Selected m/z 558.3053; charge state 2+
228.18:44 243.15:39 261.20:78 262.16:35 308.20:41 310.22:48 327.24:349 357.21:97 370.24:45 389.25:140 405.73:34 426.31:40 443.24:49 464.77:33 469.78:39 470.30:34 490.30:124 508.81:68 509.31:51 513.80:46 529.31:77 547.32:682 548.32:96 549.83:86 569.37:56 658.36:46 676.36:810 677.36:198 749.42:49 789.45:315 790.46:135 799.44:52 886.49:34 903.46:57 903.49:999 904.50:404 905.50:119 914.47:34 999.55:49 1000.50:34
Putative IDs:
1. VINLEGTGAGGK: 99%
Mods: none; Calculated mass: 1114.5982 Da; Precursor mass error: -2.0 ppm; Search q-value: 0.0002; Source protein: Vacuolar membrane protease (PFF1, P38244); Residues: 222-233; Organism: Saccharomyces cerevisiae; Observed mass: 1114.596 Da; Termini: one end was not made by the enzyme; Order taken from the database: G8-A9, G10-K12
Annotated peaks:
y10	903.49
y8	676.36
y7	547.32
y10 isotope	904.50
b3	327.24
y9	789.45
y8 isotope	677.36
y5	389.25
y9 isotope	790.46
y6	490.30
y7 isotope	548.32
y3	261.20
y7-H2O	529.31
y11++	508.81
b5	569.37
y11-NH3	999.55
b3-NH3	310.22
y8-H2O	658.36
y3-H2O	243.15
y10-NH3	886.49
y11-NH3 isotope	1000.50

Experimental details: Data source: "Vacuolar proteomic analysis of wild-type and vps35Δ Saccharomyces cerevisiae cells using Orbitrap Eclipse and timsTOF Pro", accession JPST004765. The sample originates from Saccharomyces cerevisiae. Recorded for this sample: strain: BY4741; material: isolated vacuoles; genotype: wild type; time: stationary phase. Protease: trypsin. Fragments were measured at unit resolution, so match them within 0.5 m/z.